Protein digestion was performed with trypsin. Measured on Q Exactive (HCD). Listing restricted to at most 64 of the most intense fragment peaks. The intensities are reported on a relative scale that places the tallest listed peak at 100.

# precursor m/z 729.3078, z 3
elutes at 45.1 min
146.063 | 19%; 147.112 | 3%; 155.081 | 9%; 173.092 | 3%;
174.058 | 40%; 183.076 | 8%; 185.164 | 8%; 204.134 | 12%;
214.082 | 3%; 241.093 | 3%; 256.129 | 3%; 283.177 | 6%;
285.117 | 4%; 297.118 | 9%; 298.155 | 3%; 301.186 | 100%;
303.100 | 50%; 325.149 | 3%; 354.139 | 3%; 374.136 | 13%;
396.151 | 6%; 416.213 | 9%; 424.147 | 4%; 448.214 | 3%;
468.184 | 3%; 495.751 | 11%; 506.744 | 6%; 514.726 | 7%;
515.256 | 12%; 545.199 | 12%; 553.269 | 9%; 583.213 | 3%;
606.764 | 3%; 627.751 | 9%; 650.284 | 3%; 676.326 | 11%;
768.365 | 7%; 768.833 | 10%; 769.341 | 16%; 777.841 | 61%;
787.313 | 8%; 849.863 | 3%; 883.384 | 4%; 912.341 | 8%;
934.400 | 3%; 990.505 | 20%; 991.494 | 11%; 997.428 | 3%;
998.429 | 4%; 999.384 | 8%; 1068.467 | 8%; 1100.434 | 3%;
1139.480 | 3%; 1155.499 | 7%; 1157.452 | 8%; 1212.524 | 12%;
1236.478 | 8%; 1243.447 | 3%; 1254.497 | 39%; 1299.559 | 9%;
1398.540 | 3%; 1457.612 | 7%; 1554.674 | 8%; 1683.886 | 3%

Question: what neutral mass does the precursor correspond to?
Result 2184.902 Da; calc: (m/z − 1.00728) × 3.

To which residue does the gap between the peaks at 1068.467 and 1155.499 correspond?
Spacing 87.032 -> serine (S), residue mass 87.032.

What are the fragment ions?
147.112 y1 +K, 204.134 y2 +G, 301.186 y3 +P, 416.213 y4 +D, 553.269 y5 +H, 768.365 y7 +SQ, 883.384 y8 +D, 997.428 y9 +N, 1068.467 y10 +A, 1155.499 y11 +S, 1212.524 y12 +G, 606.764 y12 2+, 1299.559 y13 +S, 650.284 y13 2+, 1457.612 y15 +GT, 1554.674 y16 +P, 777.841 y16 2+, 849.863 y18 2+ +GS, 174.058 b1 +(+42.01)-M, 303.100 b2 +E, 374.136 b3 +A, 545.199 b5 +NG, 283.177 y3-H2O, 768.833 y16-H2O 2+, 998.429 y21-NH3 2+, 1100.434 b12-H2O, 146.063 a1, 155.081 int(PG), 256.129 int(PGT), 468.184 int(DSQH), 769.341 y16-H2O 2+ 13C

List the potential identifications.
(+42.01)-MEANGSPGTSGSANDSQHDPGK
Conf.: almost certain

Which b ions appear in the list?
b1, b2, b3 and b5.

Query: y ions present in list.
y1, y2, y3, y4, y5, y7, y8, y9, y10, y11, y12, y13, y15, y16 and y18.